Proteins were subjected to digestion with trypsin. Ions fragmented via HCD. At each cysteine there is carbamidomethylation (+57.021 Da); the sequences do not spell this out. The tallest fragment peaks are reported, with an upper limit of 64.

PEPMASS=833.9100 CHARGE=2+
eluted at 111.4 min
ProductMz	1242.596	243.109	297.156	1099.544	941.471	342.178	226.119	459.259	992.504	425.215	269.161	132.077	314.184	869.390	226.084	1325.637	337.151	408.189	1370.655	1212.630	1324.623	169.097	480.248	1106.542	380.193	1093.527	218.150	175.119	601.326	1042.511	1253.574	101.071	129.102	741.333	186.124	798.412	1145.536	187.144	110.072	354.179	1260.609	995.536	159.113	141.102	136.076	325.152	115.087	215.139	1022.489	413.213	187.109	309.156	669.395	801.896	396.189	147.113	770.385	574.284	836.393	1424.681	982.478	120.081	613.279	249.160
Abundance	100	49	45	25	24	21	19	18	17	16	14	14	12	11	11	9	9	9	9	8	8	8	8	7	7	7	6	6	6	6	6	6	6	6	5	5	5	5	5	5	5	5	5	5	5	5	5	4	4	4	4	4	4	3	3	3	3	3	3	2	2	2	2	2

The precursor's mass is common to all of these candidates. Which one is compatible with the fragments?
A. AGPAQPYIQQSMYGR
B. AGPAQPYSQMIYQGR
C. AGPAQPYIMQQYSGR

Option A, AGPAQPYIQQSMYGR.

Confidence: secure, 99%
Ions assigned: 1242.596 = y10; 297.156 = b4; 226.119 = b3; 425.215 = b5; 269.161 = a4; 869.390 = y7; 408.189 = b5-NH3; 1370.655 = y11; 175.119 = y1; 101.071 = a2; 741.333 = y6; 798.412 = b8; 1145.536 = y9; 354.179 = internal-GPAQ; 136.076 = immonium Y; 982.478 = y8; 613.279 = y5